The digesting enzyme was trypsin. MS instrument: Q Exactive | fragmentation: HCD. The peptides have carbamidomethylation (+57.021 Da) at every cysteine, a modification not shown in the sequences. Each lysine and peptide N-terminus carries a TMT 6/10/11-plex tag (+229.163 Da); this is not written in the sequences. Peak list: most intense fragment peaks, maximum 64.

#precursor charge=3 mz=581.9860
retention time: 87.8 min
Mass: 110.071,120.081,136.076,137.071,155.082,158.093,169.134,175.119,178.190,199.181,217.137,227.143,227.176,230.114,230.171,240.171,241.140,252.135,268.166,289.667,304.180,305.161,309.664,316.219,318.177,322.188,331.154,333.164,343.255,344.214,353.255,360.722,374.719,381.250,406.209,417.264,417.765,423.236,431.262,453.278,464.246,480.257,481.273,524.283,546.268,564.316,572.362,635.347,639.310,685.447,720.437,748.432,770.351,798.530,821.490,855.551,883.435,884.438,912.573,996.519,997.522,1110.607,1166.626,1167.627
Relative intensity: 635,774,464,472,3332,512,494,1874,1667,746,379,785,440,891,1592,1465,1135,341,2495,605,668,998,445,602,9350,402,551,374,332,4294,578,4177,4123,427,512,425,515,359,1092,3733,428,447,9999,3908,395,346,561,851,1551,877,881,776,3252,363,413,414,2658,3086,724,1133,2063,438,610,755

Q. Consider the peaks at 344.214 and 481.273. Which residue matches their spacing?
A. The step is 137.059; histidine (H) has residue mass 137.059 and matches it.

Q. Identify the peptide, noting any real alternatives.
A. NHPGLLLMDTTFR
Assignment confidence: confident, 99%

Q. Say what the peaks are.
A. y1 (175.119), y2 (322.188), y3 (423.236), y4 (524.283), y5 (639.310), y6 (770.351), y7 (883.435), y8 (996.519), y10 (1166.626), b1 (344.214), b2 (481.273), b2^2+ (241.140), b3^2+ (289.667), b4 (635.347), b4^2+ (318.177), b5 (748.432), b5^2+ (374.719), b6^2+ (431.262), y1-NH3 (158.093), y2-H2O (304.180), y2-NH3 (305.161), y3-NH3 (406.209), b2-NH3 (464.246), b4-NH3^2+ (309.664), a1 (316.219), a2 (453.278), a5 (720.437), internal PG (155.082), internal LL-CO (199.181), internal LL (227.176), internal PGL (268.166), internal PGLL (381.250), imm. H (110.071), imm. F (120.081), whole tag (230.171), y10 M+1 (1167.627)

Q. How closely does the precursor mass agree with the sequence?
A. Theoretical m/z = 581.9853, thus error = +1.2 ppm.

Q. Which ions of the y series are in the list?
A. y1, y2, y3, y4, y5, y6, y7, y8 and y10.